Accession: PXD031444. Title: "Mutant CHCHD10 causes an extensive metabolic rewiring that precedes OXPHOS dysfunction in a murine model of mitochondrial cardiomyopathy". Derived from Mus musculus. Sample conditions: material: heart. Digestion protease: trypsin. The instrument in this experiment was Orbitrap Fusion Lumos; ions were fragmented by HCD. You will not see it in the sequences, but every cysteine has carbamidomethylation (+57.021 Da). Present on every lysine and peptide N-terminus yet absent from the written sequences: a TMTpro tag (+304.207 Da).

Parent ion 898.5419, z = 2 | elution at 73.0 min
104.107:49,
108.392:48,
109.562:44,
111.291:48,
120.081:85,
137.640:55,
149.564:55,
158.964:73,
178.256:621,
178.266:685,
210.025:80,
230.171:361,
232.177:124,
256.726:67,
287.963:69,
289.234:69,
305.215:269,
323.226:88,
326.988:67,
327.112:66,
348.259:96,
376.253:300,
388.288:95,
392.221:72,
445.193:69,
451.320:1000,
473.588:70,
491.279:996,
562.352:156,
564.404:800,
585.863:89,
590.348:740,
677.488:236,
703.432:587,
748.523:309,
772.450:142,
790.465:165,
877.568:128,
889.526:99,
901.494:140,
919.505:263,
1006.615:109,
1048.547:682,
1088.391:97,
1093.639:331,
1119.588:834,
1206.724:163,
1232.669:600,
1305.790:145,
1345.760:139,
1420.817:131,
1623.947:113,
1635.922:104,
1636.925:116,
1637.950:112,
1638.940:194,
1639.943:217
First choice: ADVLSEEAILK
Confidence: 0.99
Mass error: +5.8 ppm
Intensity explained: 70%
Source protein: eIF5-mimic protein 1 (Bzw2, Q91VK1)
Organism: Mus musculus
Neutral mass: 1795.069 Da
Residues whose order the peaks leave open: none
Marked peaks: 305.215 -> whole tag, 348.259 -> a1+, 376.253 -> b1+, 451.320 -> y1+, 491.279 -> b2+, 562.352 -> a3+, 564.404 -> y2+, 590.348 -> b3+, 677.488 -> y3+, 703.432 -> b4+, 748.523 -> y4+, 772.450 -> b5-H2O+, 790.465 -> b5+, 877.568 -> y5+, 889.526 -> parent-H2O++, 901.494 -> b6-H2O+, 919.505 -> b6+, 1006.615 -> y6+, 1048.547 -> b7+, 1093.639 -> y7+, 1119.588 -> b8+, 1206.724 -> y8+, 1232.669 -> b9+, 1305.790 -> y9+, 1345.760 -> b10+, 1420.817 -> y10+